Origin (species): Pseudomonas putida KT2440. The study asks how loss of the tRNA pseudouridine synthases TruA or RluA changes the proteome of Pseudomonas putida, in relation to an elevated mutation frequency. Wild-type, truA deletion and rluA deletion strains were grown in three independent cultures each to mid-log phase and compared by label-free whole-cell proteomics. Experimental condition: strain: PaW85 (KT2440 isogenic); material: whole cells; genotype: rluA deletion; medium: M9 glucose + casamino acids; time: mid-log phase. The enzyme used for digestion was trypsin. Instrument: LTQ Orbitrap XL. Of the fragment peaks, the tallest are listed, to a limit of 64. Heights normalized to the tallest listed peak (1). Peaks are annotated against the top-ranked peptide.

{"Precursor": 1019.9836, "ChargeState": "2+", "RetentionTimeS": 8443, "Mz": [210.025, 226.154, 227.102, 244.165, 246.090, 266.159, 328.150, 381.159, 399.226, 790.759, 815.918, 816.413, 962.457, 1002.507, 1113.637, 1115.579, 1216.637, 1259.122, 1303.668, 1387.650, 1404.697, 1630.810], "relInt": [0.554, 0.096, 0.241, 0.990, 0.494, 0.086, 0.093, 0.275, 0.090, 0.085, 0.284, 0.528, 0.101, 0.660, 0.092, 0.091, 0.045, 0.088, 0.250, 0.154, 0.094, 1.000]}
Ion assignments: 244.17 = y2 +PK, 816.41 = y8, 1002.51 = y10 +SV, 1115.58 = y11 +I, 1216.64 = y12 +T, 1303.67 = y13 +S, 1630.81 = y16 +PET, 246.09 = b3 +GGM, 226.15 = y2-18, 227.10 = internal-PE, 328.15 = internal-PET
Best match: GGMYPETSTISVSGN(+0.98)DVVPK - 0.80 / other - 0.20
Precursor neutral mass: 2037.953 Da